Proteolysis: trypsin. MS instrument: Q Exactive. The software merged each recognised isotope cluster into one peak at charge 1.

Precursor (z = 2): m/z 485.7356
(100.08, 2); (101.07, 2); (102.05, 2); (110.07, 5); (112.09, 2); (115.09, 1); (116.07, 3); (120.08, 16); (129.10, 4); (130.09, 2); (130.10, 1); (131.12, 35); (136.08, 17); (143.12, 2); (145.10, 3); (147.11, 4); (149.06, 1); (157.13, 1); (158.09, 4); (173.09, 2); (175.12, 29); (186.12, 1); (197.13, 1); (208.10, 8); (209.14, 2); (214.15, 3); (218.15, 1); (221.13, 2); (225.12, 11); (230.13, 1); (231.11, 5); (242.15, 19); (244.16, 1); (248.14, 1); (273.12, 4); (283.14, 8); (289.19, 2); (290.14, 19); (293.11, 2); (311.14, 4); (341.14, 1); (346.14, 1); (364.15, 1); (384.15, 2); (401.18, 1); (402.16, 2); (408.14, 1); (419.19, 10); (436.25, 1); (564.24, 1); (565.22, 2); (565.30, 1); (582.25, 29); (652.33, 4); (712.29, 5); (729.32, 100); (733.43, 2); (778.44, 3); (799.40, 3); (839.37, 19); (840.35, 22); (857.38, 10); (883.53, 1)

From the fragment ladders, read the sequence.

The neutral mass is 969.457 Da for the 2+ precursor at m/z 485.7356.

With water plus a proton (19.018) as the starting point, the y ladder from the C-terminus reads:
y1 175.12: +156.10 = R
y2 290.14: +115.02 = D
y3 419.19: +129.05 = E
y4 582.25: +163.06 = Y
y5 729.32: +147.07 = F
y6 857.38: +128.06 = Q
The last y ion falls 113.08 short of MH+, which corresponds to L/I

Record: peptide LQFYEDR, matched; mass 969.456 Da, calculated. The ladders do not distinguish L from I.

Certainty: secure, 99%
Peak assignments: 175.12: y1, 290.14: y2, 419.19: y3, 582.25: y4, 729.32: y5, 857.38: y6, 242.15: b2, 158.09: y1-NH3, 273.12: y2-NH3, 401.18: y3-H2O, 402.16: y3-NH3, 564.24: y4-H2O, 565.22: y4-NH3, 712.29: y5-NH3, 839.37: y6-H2O, 840.35: y6-NH3, 225.12: b2-NH3, 214.15: a2, 283.14: int. FY-CO, 293.11: int. YE, 311.14: int. FY, 408.14: int. YED, 101.07: immonium Q, 102.05: immonium E, 112.09: immonium R-NH3, 120.08: immonium F, 136.08: immonium Y